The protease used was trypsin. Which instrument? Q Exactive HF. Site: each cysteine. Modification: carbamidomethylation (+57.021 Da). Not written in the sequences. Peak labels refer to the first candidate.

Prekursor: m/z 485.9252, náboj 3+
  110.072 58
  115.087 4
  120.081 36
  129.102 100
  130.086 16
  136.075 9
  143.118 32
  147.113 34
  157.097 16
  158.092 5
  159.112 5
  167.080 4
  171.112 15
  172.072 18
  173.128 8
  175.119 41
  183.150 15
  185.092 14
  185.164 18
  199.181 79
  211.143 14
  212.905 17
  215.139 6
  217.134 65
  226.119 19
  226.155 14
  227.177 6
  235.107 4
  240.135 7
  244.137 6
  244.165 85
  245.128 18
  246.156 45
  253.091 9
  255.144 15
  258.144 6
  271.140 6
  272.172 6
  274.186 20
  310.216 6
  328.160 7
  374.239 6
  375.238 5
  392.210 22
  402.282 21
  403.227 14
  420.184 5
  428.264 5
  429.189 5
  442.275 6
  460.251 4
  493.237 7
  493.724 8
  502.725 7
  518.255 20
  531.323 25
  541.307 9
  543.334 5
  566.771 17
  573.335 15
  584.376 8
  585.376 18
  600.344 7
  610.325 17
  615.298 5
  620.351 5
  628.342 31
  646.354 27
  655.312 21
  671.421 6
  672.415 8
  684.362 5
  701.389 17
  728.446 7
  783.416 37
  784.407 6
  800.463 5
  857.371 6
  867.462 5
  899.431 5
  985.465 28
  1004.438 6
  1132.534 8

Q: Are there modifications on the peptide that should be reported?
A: No modification to report.

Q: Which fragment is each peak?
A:
imm(H) 110.07
imm(F) 120.08
y1-H2O 129.10
y1-NH3 130.09
y1 147.11
a2 199.18
b2 227.18
y6++ 392.21
y3 402.28
y8++ 493.24
y4 531.32
y9++ 566.77
y10++ 615.30
y5-H2O 628.34
y5 646.35
y6 783.42
y8 985.47
y9 1132.53

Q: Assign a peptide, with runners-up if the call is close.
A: ILPFSDHDEVRK (high, 99%)

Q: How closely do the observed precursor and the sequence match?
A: The deviation from the calculated m/z of 485.9245 is +1.4 ppm.

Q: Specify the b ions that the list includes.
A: b2.

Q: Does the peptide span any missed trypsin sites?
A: Cleavage did not occur after R11; the total is 1.

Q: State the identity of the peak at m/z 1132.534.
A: mz=1132.534; ion=y9; description=the last 9 residues (FSDHDEVRK), charge 1+